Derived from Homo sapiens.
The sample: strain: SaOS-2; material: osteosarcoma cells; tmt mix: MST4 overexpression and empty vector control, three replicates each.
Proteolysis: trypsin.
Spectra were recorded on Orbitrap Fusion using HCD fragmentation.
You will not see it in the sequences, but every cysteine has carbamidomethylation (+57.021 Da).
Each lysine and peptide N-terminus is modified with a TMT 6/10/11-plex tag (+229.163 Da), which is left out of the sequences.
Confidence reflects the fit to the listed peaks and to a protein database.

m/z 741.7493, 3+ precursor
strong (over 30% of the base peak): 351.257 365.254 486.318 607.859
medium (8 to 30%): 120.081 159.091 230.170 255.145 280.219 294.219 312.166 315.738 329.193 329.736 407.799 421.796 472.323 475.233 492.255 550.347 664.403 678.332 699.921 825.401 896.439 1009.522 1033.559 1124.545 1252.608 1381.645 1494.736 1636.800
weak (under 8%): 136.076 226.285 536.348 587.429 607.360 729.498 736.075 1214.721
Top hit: KAALEQDLAFWYGPR, secure, 99%
Molecular formula: C99[13C]8H161N23[15N]2O26; Theoretical neutral mass: 2222.2254 Da; Explained intensity: 82%; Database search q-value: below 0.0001; Protein match: Heme oxygenase 1 (HMOX1, P09601); Position in protein: 86-100; Precursor neutral mass: 2222.226 Da; Order not fixed by the main ion series: G13-R15
Fragment annotation:
329.193 → y3
492.255 → y4
678.332 → y5
825.401 → y6
896.439 → y7
1009.522 → y8
1124.545 → y9
1252.608 → y10
1381.645 → y11
1494.736 → y12
1636.800 → y14
587.429 → b1
294.219 → b1(2+)
329.736 → b2(2+)
729.498 → b3
365.254 → b3(2+)
421.796 → b4(2+)
486.318 → b5(2+)
550.347 → b6(2+)
1214.721 → b7
607.859 → b7(2+)
664.403 → b8(2+)
699.921 → b9(2+)
255.145 → y2-NH3
312.166 → y3-NH3
475.233 → y4-NH3
736.075 → precursor-NH3(3+)
120.081 → imm(F)
136.076 → imm(Y)
159.091 → imm(W)
230.170 → tag ion